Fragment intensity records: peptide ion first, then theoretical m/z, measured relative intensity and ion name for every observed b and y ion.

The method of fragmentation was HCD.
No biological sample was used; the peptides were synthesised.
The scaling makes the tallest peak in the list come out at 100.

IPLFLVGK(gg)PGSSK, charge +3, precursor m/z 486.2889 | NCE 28
[147.113:10] = y1
[211.144:14] = b2
[234.145:3] = y2
[238.129:27] = y5^2
[321.177:2] = y3
[324.228:3] = b3
[359.198:5] = y6^2
[378.198:5] = y4
[387.709:5] = y7^2
[437.243:3] = y8^2
[471.297:24] = b4
[475.251:100] = y5
[493.785:4] = y9^2
[567.319:5] = y10^2
[584.381:15] = b5
[623.861:4] = y11^2
[672.388:35] = y12^2
[683.449:11] = b6
[717.389:4] = y6
[740.471:2] = b7
[774.410:28] = y7
[873.479:13] = y8
[982.608:4] = b8
[986.563:5] = y9
[1133.631:6] = y10

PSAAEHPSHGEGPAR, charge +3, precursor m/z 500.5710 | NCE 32
[175.119:7] = y1
[185.092:15] = b2
[256.129:7] = b3
[297.138:2] = b6^2
[327.166:5] = b4
[343.209:2] = y3
[362.180:23] = y7^2
[389.180:1] = b8^2
[400.230:20] = y4
[405.696:5] = y8^2
[454.223:35] = y9^2
[456.209:6] = b5
[457.709:2] = b9^2
[486.220:2] = b10^2
[522.752:26] = y10^2
[529.273:6] = y5
[550.741:3] = b11^2
[579.252:2] = b12^2
[586.294:35] = y6
[587.273:12] = y11^2
[593.268:16] = b6
[622.792:23] = y12^2
[658.311:45] = y13^2
[663.297:2] = b14^2
[701.827:100] = y14^2
[723.353:17] = y7
[777.353:2] = b8
[810.385:16] = y8
[907.438:89] = y9
[1044.497:4] = y10
[1173.540:1] = y11

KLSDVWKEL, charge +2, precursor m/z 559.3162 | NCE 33
[132.102:32] = y1
[242.186:32] = b2
[261.145:14] = y2
[329.218:9] = b3
[389.239:100] = y3
[444.245:50] = b4
[493.769:68] = b8^2
[543.314:73] = b5
[575.319:41] = y4
[674.387:18] = y5
[729.393:100] = b6
[789.414:9] = y6
[857.488:55] = b7
[876.446:77] = y7
[986.531:9] = b8
[989.530:36] = y8

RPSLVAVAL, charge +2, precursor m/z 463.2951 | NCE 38
[132.102:40] = y1
[203.139:26] = y2
[254.161:1] = b2
[277.176:2] = b5^2
[312.695:3] = b6^2
[454.277:11] = b4
[553.346:27] = b5
[624.383:100] = b6
[723.451:39] = b7
[794.488:13] = b8

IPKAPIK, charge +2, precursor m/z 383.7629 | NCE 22
[147.113:6] = y1
[211.144:5] = b2
[278.694:5] = y5^2
[327.221:100] = y6^2
[339.239:1] = b3
[357.250:4] = y3
[410.276:2] = b4
[428.287:5] = y4
[507.329:3] = b5
[556.382:14] = y5
[620.413:7] = b6
[653.434:55] = y6

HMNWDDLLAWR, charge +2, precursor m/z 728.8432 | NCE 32
[175.119:18] = y1
[269.107:100] = b2
[361.198:8] = y2
[383.150:12] = b3
[432.235:11] = y3
[545.319:7] = y4
[569.229:3] = b4
[658.404:32] = y5
[660.314:1] = y10^2
[684.256:5] = b5
[773.430:23] = y6
[799.283:7] = b6
[888.457:20] = y7
[912.367:4] = b7
[1025.451:3] = b8
[1074.537:31] = y8
[1096.488:4] = b9
[1188.580:99] = y9
[1319.620:51] = y10